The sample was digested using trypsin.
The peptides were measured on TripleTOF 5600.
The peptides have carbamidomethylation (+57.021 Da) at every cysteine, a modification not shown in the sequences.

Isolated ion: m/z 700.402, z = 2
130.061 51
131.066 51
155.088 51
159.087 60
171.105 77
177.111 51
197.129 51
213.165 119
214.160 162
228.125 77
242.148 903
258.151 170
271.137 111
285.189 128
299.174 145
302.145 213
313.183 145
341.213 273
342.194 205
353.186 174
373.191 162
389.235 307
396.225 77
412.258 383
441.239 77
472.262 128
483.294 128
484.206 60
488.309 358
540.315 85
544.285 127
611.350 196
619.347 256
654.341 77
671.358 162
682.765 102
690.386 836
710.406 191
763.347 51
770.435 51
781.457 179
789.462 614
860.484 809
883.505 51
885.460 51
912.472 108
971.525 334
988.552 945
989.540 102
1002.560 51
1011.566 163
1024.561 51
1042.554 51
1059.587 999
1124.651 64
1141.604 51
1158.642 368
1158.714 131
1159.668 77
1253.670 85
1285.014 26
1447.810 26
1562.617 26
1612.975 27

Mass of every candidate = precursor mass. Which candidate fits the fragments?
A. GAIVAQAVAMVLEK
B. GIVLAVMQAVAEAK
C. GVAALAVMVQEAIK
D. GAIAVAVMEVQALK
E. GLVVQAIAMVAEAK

A (GAIVAQAVAMVLEK). In terms of matched b and y ions, the counts are 17 for A, 2 for B, 5 for C, 7 for D and 2 for E.

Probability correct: 99%
Ion assignments:
1059.587,y10
988.552,y9
242.148,b3
690.386,y6
860.484,y8
789.462,y7
412.258,b5
1158.642,y11
488.309,y4
971.525,y9-NH3
389.235,y3
341.213,b4
619.347,y5
611.350,b7
781.457,b9
1011.566,b11
373.191,int AVAM
540.315,b6
1124.651,b12
1042.554,y10-NH3